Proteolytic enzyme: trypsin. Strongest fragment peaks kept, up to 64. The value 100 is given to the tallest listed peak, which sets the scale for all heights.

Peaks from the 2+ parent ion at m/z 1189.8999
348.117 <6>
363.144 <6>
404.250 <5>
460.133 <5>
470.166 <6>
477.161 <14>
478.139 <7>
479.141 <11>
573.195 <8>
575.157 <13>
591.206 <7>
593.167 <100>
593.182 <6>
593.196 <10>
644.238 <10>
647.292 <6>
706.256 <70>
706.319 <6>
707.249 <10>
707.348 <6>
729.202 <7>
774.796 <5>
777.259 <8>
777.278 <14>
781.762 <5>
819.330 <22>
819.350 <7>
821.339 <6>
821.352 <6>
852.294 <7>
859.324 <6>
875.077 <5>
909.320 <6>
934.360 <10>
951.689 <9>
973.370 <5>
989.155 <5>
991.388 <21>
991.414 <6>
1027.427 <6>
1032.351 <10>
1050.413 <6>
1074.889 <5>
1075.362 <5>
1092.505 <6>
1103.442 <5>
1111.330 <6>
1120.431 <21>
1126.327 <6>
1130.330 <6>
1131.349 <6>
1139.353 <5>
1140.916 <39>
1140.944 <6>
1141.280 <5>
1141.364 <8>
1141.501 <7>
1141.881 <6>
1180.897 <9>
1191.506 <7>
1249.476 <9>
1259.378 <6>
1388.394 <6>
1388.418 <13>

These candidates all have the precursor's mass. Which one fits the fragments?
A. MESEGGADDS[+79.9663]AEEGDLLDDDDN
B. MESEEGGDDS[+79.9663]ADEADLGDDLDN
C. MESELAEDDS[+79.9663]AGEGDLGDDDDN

Chosen: A (MESEGGADDS[+79.9663]AEEGDLLDDDDN).

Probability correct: 99%
Peak labels: 478.139: y4 | 593.167: y5 | 706.256: y6 | 819.330: y7 | 934.360: y8 | 991.388: y9 | 1120.431: y10 | 1249.476: y11 | 348.117: b3 | 477.161: b4 | 591.206: b6 | 777.278: b8 | 1130.330: b11 | 1259.378: b12 | 1388.418: b13 | 460.133: y4-H2O | 575.157: y5-H2O | 973.370: y9-H2O | 573.195: b6-H2O | 644.238: b7-H2O | 1032.351: b11-H3PO4 | 1140.916: precursor-H3PO4++ | 1180.897: precursor-H2O++